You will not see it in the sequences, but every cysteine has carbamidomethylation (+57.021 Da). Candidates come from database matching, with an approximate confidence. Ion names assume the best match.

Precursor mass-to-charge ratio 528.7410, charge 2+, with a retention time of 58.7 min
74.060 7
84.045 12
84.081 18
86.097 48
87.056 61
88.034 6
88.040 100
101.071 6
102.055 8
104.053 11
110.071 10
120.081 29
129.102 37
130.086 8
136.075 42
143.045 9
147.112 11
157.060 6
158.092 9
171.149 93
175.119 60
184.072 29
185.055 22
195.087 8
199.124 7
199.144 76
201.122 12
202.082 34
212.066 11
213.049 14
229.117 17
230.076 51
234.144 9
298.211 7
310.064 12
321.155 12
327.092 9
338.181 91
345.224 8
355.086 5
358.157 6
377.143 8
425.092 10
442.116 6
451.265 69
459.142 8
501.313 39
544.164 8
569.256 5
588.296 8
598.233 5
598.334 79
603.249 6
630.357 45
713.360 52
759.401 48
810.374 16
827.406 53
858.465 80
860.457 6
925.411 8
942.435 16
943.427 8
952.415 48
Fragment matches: y_1 (175.119) | y_2 (338.181) | y_3 (451.265) | y_4 (598.334) | y_5 (713.360) | y_6 (827.406) | y_7 (942.435) | b_2 (230.076) | b_4 (459.142) | y_1-NH3 (158.092) | y_2-NH3 (321.155) | y_6-NH3 (810.374) | y_7-NH3 (925.411) | b_2-H2O (212.066) | b_2-NH3 (213.049) | b_3-NH3 (327.092) | b_4-NH3 (442.116) | a_1 (87.056) | a_2 (202.082) | NDF internal (377.143) | L/I immonium (86.097) | D immonium (88.040) | F immonium (120.081) | Y immonium (136.075)
Likeliest peptide: NDNDFIYR
P(correct): 0.99
Elemental formula: C46H65N13O16
Theoretical neutral mass: 1055.4672 Da
Precursor mass error: +0.2 ppm
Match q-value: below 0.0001
Species: Bacillus atrophaeus
Measured neutral mass: 1055.467 Da
Order taken from the database: none
Likely also present: VVVEEGVIGR (2+, m/z 528.81): b_2 (199.144) | b_3 (298.211) | y_3 (345.224) | y_5 (501.313) | y_6 (630.357) | y_7 (759.401) | y_8 (858.465)

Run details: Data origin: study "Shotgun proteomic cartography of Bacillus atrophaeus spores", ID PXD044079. Organism(s): Bacillus atrophaeus ATCC 9372. The sample: strain: ATCC 9372; material: spores; extract: SDS-PAGE single band, trypsin digest. Digestion was done with trypsin. Instrument used: Q Exactive HF.